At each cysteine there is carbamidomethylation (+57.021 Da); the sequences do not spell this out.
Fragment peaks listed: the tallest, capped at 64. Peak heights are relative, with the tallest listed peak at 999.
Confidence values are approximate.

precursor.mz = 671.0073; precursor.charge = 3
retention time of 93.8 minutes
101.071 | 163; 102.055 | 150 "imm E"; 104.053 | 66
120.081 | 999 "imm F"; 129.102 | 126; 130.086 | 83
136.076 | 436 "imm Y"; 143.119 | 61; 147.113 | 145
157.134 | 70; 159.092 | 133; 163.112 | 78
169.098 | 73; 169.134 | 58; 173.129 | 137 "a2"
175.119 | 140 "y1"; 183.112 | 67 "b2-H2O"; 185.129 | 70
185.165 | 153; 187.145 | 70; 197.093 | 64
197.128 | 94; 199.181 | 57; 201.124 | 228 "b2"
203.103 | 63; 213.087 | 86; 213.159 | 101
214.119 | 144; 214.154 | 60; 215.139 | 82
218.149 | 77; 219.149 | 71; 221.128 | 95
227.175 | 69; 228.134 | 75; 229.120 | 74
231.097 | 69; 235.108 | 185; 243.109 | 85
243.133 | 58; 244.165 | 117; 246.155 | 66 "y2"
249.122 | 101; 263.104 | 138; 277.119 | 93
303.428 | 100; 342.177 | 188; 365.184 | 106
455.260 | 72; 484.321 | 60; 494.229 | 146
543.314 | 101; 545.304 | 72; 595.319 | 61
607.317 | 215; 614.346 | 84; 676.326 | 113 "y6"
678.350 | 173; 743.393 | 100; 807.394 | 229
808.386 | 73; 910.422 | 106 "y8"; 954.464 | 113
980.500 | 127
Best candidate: VTEPYLVDALSFTEAEAR [0.90]
PTMs: none | Bonds covered: 5 of 17 | Measured neutral mass: 2010.000 Da

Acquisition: Digestion: trypsin. Peptide fragmentation: HCD.